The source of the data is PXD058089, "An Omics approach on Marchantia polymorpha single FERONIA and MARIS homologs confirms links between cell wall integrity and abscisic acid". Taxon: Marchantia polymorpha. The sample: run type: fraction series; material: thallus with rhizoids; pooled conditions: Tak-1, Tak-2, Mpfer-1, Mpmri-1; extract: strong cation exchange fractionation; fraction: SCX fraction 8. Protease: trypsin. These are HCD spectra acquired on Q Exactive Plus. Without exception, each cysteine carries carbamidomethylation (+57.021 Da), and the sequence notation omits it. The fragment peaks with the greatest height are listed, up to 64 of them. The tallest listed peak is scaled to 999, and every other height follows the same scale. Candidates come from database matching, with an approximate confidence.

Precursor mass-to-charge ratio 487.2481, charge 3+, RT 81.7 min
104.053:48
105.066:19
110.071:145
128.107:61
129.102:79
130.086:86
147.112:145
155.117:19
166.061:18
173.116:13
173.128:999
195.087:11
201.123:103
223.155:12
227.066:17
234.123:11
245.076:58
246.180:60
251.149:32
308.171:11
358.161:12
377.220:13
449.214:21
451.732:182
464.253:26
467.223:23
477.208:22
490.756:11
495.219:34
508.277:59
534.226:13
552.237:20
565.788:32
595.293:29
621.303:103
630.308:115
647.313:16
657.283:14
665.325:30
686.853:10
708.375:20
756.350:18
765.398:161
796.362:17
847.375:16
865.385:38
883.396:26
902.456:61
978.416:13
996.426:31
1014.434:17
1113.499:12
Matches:
- SIEDIHGLMSMVK [secure, 99%]
Modified residues: none; Elemental formula: C62H106N16O20S2; Intensity explained: 84%; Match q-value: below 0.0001; Stretches of unproven order: none
Peak annotations:
mz,ion
104.053,M immonium
110.071,H immonium
129.102,y1-H2O
130.086,y1-NH3
147.112,y1
173.128,a2
195.087,internal-HG
201.123,b2
223.155,internal-IH-CO
227.066,internal-ED-H2O
245.076,internal-ED
246.180,y2
251.149,internal-IH
308.171,internal-IHG
358.161,internal-IED
377.220,y3
451.732,y8++
464.253,y4
495.219,internal-EDIH
508.277,y9++
565.788,y10++
595.293,y5
621.303,y11-H2O++
630.308,y11++
686.853,y12++
708.375,y6
765.398,y7
902.456,y8